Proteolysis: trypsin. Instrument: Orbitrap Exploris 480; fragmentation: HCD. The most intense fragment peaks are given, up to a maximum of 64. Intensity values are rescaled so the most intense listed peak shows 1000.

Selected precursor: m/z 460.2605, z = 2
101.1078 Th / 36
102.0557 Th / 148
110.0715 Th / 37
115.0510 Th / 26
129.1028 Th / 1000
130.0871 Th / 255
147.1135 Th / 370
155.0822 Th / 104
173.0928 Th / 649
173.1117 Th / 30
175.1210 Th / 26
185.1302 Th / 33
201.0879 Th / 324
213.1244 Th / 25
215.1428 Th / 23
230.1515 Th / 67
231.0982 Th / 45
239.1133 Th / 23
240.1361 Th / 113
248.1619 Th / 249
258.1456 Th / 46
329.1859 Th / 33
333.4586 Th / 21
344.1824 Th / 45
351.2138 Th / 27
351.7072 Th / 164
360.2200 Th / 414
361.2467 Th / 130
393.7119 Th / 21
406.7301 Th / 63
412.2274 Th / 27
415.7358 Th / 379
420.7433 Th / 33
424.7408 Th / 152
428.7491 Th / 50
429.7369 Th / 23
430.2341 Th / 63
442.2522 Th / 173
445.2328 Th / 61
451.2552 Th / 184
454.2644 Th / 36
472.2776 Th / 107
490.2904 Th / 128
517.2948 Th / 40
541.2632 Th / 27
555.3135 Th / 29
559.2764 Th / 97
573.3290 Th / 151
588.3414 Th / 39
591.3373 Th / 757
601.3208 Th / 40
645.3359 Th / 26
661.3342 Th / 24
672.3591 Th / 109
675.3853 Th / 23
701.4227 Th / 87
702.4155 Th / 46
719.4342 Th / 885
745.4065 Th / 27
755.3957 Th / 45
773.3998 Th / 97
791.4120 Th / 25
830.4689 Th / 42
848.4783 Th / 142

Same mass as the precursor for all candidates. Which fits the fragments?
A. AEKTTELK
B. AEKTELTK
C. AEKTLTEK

B
A count of matched b and y ions gives 11 for A, 14 for B and 11 for C.

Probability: 99%
Matched peaks: {"129.1028": "y1-H2O", "719.4342": "y6", "591.3373": "y5", "173.0928": "a2", "360.2200": "y6²⁺", "415.7358": "y7-H2O²⁺", "147.1135": "y1", "201.0879": "b2", "130.0871": "y1-NH3", "248.1619": "y2", "451.2552": "precursor-H2O²⁺", "351.7072": "y6-NH3²⁺", "424.7408": "y7²⁺", "573.3290": "y5-H2O", "102.0557": "immonium E", "848.4783": "y7", "361.2467": "y3", "490.2904": "y4", "240.1361": "EK-H2O internal", "672.3591": "b6", "472.2776": "y4-H2O", "559.2764": "b5", "701.4227": "y6-H2O", "230.1515": "y2-H2O", "430.2341": "b4", "445.2328": "TELT internal", "258.1456": "EK internal", "344.1824": "TEL internal", "755.3957": "b7-H2O", "231.0982": "TE internal", "830.4689": "y7-H2O", "101.1078": "immonium K", "329.1859": "b3", "541.2632": "b5-H2O", "351.2138": "y6-H2O²⁺"}